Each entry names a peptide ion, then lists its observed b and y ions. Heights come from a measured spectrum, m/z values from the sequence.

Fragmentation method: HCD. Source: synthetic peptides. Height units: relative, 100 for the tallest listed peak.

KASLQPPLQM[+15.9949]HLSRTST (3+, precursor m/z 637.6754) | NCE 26
120.0655 : 2 (y1), 200.1394 : 7 (b2), 287.1714 : 2 (b3), 313.1870 : 3 (b6++), 400.2554 : 3 (b4),
401.2143 : 5 (y7++), 474.7320 : 5 (y8++), 482.2847 : 2 (b9++), 528.3140 : 19 (b5), 538.7613 : 3 (y9++),
551.2784 : 14 (y5), 555.8024 : 2 (b10++), 624.3319 : 7 (b11++), 625.3668 : 3 (b6), 643.8297 : 7 (y11++),
664.3624 : 12 (y6), 680.8739 : 7 (b12++), 692.3561 : 100 (y12++), 756.3854 : 5 (y13++), 801.4213 : 8 (y7),
802.4405 : 3 (b14++), 835.5036 : 3 (b8), 856.4434 : 12 (y15++), 891.9620 : 8 (y16++), 948.4567 : 3 (y8),
963.5622 : 2 (b9)

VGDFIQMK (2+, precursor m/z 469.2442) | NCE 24
147.1128 : 4 (y1), 157.0972 : 25 (b2), 272.1241 : 14 (b3), 278.1533 : 7 (y2), 391.1993 : 7 (y6++),
406.2119 : 10 (y3), 419.1925 : 3 (b4), 519.2960 : 16 (y4), 532.2766 : 2 (b5), 666.3643 : 20 (y5),
781.3913 : 43 (y6), 838.4128 : 100 (y7)

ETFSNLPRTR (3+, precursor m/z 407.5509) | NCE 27
175.1190 : 5 (y1), 231.0975 : 1 (b2), 265.1639 : 6 (y4++), 321.7059 : 8 (y5++), 378.7274 : 19 (y6++),
422.2434 : 100 (y7++), 495.7776 : 70 (y8++), 529.3205 : 2 (y4), 546.3015 : 9 (y9++)

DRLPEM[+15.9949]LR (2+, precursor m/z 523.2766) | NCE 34
175.1190 : 31 (y1), 272.1353 : 23 (b2), 385.2194 : 15 (b3), 465.7631 : 100 (y7++), 482.2722 : 15 (b4),
611.3148 : 23 (b5), 661.3338 : 23 (y5), 758.3502 : 8 (b6), 774.4178 : 8 (y6)

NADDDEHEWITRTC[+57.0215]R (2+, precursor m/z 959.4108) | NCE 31
175.1190 : 12 (y1), 335.1496 : 4 (y2), 436.1973 : 6 (y3), 629.8091 : 41 (y9++), 693.3461 : 3 (y5),
694.3304 : 100 (y10++), 751.8439 : 84 (y11++), 797.2697 : 4 (b7), 809.3574 : 82 (y12++), 866.8708 : 9 (y13++),
872.3550 : 4 (b14++), 902.3894 : 6 (y14++), 926.3123 : 12 (b8), 992.5095 : 9 (y7), 1225.4756 : 4 (b10)

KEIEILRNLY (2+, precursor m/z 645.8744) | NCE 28
182.0812 : 9 (y1), 258.1448 : 12 (b2), 295.1652 : 4 (y2), 371.2289 : 18 (b3), 409.2082 : 1 (y3),
441.7740 : 2 (b7++), 498.7955 : 15 (b8++), 500.2715 : 10 (b4), 555.3375 : 56 (b9++), 565.3093 : 17 (y4),
613.3555 : 10 (b5), 678.3933 : 32 (y5), 726.4396 : 6 (b6), 791.4774 : 35 (y6), 882.5407 : 5 (b7),
920.5200 : 59 (y7), 996.5837 : 6 (b8), 1033.6040 : 100 (y8), 1109.6677 : 3 (b9), 1162.6466 : 71 (y9)

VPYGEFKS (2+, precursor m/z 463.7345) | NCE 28
106.0499 : 2 (y1), 197.1284 : 9 (b2), 234.1448 : 4 (y2), 360.1918 : 1 (b3), 365.6740 : 2 (y6++),
381.2133 : 5 (y3), 414.2003 : 100 (y7++), 510.2558 : 1 (y4), 546.2559 : 3 (b5), 567.2773 : 20 (y5),
693.3243 : 4 (b6), 730.3406 : 28 (y6), 821.4192 : 1 (b7), 827.3934 : 26 (y7)

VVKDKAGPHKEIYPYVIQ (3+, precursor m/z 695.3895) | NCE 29
147.0764 : 100 (y1), 199.1441 : 6 (b2), 260.1605 : 65 (y2), 359.2289 : 1 (y3), 442.2660 : 7 (b4),
522.2922 : 4 (y4), 570.3610 : 3 (b5), 595.3380 : 1 (b11++), 619.3450 : 2 (y5), 641.3981 : 4 (b6),
651.8801 : 5 (b12++), 698.4196 : 3 (b7), 733.4117 : 20 (b13++), 781.9381 : 6 (b14++), 863.4698 : 35 (b15++),
913.0040 : 68 (b16++), 932.5312 : 4 (b9), 969.5460 : 14 (b17++), 1189.6688 : 1 (b11), 1302.7528 : 4 (b12),
1465.8162 : 7 (b13)

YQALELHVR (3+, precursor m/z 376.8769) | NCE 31
175.1190 : 40 (y1), 206.1268 : 27 (y3++), 262.6688 : 17 (y4++), 274.1874 : 40 (y2), 292.1292 : 14 (b2),
327.1901 : 9 (y5++), 363.1663 : 5 (b3), 383.7321 : 16 (y6++), 411.2463 : 81 (y3), 419.2507 : 8 (y7++),
524.3303 : 84 (y4), 653.3729 : 100 (y5), 766.4570 : 28 (y6), 837.4941 : 6 (y7)

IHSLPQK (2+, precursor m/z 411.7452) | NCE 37
147.1128 : 39 (y1), 251.1503 : 73 (b2), 275.1714 : 11 (y2), 338.1823 : 61 (b3), 355.2032 : 31 (y6++),
372.2242 : 100 (y3), 451.2664 : 12 (b4), 485.3082 : 6 (y4), 572.3402 : 17 (y5), 709.3992 : 4 (y6)

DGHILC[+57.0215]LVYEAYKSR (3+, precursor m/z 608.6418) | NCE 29
175.1190 : 14 (y1), 262.1510 : 10 (y2), 277.1583 : 7 (y4++), 310.1146 : 49 (b3), 312.6768 : 12 (y5++),
348.6603 : 18 (b6++), 377.1981 : 12 (y6++), 390.2459 : 13 (y3), 405.2024 : 11 (b7++), 423.1987 : 23 (b4),
454.7366 : 6 (b8++), 458.7298 : 38 (y7++), 508.2640 : 10 (y8++), 536.2827 : 17 (b5), 553.3093 : 36 (y4),
564.8060 : 6 (y9++), 600.7896 : 3 (b10++), 624.3464 : 59 (y5), 644.8214 : 22 (y10++), 696.3134 : 42 (b6),
701.3634 : 39 (y11++), 753.3890 : 58 (y6), 757.9054 : 25 (y12++), 809.3975 : 62 (b7), 826.4349 : 3 (y13++),
908.4658 : 43 (b8), 916.4523 : 100 (y7), 1015.5208 : 17 (y8), 1071.5292 : 6 (b9), 1128.6047 : 6 (y9),
1200.5718 : 3 (b10), 1271.6089 : 3 (b11)

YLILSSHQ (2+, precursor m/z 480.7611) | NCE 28
147.0764 : 3 (y1), 277.1547 : 68 (b2), 284.1353 : 18 (y2), 342.6874 : 2 (y6++), 371.1674 : 10 (y3),
390.2387 : 10 (b3), 399.2294 : 1 (y7++), 458.1994 : 38 (y4), 571.2834 : 58 (y5), 684.3675 : 100 (y6),
797.4516 : 15 (y7)

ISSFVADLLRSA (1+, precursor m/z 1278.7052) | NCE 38
201.1234 : 21 (b2), 288.1554 : 10 (b3), 333.1881 : 9 (y3), 435.2238 : 10 (b4), 446.2722 : 8 (y4),
534.2922 : 12 (b5), 559.3562 : 100 (y5), 605.3293 : 8 (b6), 674.3832 : 9 (y6), 720.3563 : 14 (b7),
1102.6255 : 10 (b10)